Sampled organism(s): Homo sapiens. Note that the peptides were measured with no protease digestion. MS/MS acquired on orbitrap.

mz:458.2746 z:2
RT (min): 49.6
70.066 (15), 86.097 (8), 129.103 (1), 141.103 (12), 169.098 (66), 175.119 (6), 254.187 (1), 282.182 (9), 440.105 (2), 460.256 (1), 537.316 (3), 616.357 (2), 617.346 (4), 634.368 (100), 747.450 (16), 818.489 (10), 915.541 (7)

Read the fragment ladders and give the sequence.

Charge 2+ and m/z 458.2746 put the neutral mass of the precursor at 914.535 Da.

Starting from water plus a proton (19.018), the y series reads from the C-terminus:
y1 175.119: +156.101 = R
y? 537.316: +362.197 = residues left unassigned
y? 634.368: +97.052 = P
y? 747.450: +113.082 = L/I
y? 818.489: +71.039 = A
Remaining mass between the last y ion and MH+: 97.05 = P

Starting from a proton (1.007), the b series reads from the N-terminus:
b2 169.098: +168.091 = a gap consistent with A + P
b3 282.182: +113.084 = L/I

Partial sequence: PALP{362.197}R. Each L may be isoleucine.

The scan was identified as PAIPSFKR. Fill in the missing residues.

Gap 362.197 -> SFK (362.195)
Total: 914.534 Da calculated, 914.535 Da from the precursor.

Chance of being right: 99%
Ion assignments: y5 (634.368), b2 (169.098), y6 (747.450), immonium P (70.066), a2 (141.103), y7 (818.489), b3 (282.182), immonium L/I (86.097), precursor (915.541), y1 (175.119), y5-NH3 (617.346), y4 (537.316), y5-H2O (616.357), a3 (254.187), internal PSFK (460.256)